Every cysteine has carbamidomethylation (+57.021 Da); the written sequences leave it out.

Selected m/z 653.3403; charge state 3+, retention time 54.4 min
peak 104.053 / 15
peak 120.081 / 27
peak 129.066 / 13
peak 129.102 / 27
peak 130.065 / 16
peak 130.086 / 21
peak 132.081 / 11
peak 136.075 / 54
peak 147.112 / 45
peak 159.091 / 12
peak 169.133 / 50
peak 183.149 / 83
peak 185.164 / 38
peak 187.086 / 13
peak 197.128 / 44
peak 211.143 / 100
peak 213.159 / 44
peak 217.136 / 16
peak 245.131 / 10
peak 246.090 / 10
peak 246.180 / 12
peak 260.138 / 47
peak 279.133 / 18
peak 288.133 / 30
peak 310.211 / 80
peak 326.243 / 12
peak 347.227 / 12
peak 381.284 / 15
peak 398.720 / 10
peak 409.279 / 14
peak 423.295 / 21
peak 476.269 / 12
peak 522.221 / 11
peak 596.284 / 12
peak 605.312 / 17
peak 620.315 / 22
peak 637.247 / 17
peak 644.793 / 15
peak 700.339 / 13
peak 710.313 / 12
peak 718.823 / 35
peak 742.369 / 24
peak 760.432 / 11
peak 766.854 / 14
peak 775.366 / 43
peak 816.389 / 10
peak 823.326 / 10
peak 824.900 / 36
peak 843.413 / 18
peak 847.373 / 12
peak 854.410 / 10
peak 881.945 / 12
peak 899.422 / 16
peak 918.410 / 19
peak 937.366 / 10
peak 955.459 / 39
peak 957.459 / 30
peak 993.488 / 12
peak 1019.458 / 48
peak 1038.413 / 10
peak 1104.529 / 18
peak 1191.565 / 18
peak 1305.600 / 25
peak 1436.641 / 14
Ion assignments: 104.053 is immonium M, 120.081 is immonium F, 129.102 is y1-H2O, 130.086 is y1-NH3, 147.112 is y1, 169.133 is a2, 183.149 is internal PL-CO, 185.164 is internal LV-CO, 197.128 is b2, 211.143 is internal PL, 213.159 is internal LV, 217.136 is internal LM-CO, 245.131 is internal LM, 246.090 is internal MN, 246.180 is y2, 310.211 is b3, 326.243 is internal LVL, 347.227 is y3, 381.284 is a4, 409.279 is b4, 423.295 is internal PLVL, 476.269 is y4, 596.284 is y10(2+), 605.312 is y5, 620.315 is y16(3+), 644.793 is y11-NH3(2+), 710.313 is y12-NH3(2+), 718.823 is y12(2+), 742.369 is y6, 766.854 is y13-NH3(2+), 775.366 is y13(2+), 816.389 is y14-NH3(2+), 824.900 is y14(2+), 843.413 is y7, 957.459 is y8, 1104.529 is y9, 1191.565 is y10, 1305.600 is y11, 1436.641 is y12
Best match: VPLVLMNSFNTHEETVK
Estimated confidence: firm
Molecular formula: C87H140N22O27S
Calculated mass: 1956.9979 Da
Intensity explained: 69%
Cleavages seen: 16 of 16
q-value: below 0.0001
Source protein: UTP--glucose-1-phosphate uridylyltransferase (LOC116294383, A0A6P8HYV3)
Precursor neutral mass: 1956.999 Da
Order taken from the database: none

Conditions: The sample is from Actinia fragacea. Sample details: material: nematocysts; extract: SDT buffer protein extract, trypsin digest. Enzymatic digestion was performed using trypsin. Mass spectrometer: Q Exactive HF.